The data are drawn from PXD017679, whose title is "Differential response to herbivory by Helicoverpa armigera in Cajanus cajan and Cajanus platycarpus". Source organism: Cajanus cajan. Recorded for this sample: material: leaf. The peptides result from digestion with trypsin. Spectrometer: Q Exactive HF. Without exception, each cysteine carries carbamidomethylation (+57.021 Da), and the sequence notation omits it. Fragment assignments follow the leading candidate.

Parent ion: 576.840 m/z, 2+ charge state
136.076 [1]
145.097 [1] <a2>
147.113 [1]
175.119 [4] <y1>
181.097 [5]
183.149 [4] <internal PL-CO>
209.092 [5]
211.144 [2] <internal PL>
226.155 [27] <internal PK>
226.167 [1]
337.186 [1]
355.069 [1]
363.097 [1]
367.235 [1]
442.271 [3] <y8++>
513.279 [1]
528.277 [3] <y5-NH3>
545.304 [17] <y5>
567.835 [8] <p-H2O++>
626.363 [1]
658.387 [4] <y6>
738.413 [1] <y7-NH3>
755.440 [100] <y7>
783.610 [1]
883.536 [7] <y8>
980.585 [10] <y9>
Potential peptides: {"ATPKPLPSVSR": "firm, 99%"}
Mods: none | Calculated monoisotopic mass: 1151.6663 Da | Explained intensity: 90% | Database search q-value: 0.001 | Protein match: Uncharacterized protein (KK1_030119, A0A151S082) | Position in protein: 7-17 | Species: Cajanus cajan | Observed mass: 1151.665 Da | Peptide ends: one end was not made by the enzyme | Stretches of unproven order: A1-T2, P7-S10